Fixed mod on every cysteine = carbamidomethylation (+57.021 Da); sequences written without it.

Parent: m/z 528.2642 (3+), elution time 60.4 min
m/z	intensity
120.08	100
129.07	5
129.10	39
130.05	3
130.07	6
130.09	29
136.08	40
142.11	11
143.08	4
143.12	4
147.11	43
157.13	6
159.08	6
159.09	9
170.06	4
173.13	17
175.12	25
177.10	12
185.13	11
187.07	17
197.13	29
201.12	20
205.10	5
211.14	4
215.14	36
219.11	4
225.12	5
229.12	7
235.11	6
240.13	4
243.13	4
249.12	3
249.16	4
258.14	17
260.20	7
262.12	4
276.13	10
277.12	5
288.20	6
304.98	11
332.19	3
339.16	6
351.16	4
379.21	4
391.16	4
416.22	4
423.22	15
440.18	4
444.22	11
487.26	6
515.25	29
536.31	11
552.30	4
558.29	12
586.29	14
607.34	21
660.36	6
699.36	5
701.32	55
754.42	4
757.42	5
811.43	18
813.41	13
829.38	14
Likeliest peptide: RESAAADAGFALFEK (0.99)
Chemical formula: C70H107N19O23
Error: -5.0 ppm
Intensity explained: 62%
Backbone bonds with an ion: 10 of 14
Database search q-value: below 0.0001
Marked peaks:
immonium F	120.08
internal AG	129.07
y1-H2O	129.10
y1-NH3	130.09
internal AA	143.08
y1	147.11
internal AL-CO	157.13
internal SA	159.08
internal GF-CO	177.10
internal AL	185.13
internal AD	187.07
internal GF	205.10
b5-H2O++	249.12
y2-H2O	258.14
internal FE	277.12
internal FAL	332.19
b7++	351.16
internal DAGF	391.16
a4	416.22
y3	423.22
b4	444.22
a5	487.26
b5	515.25
y4	536.31
a6	558.29
b6	586.29
y5	607.34
b7	701.32
y6	754.42
y7	811.43
b9	829.38

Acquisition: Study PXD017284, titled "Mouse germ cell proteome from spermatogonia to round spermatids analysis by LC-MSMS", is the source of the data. The sample was taken from Mus musculus. Experimental condition: material: male germ cells; fraction: fraction 1. The proteins had been digested by trypsin. Mass spectrometer: Q Exactive HF. Fragmentation method: HCD.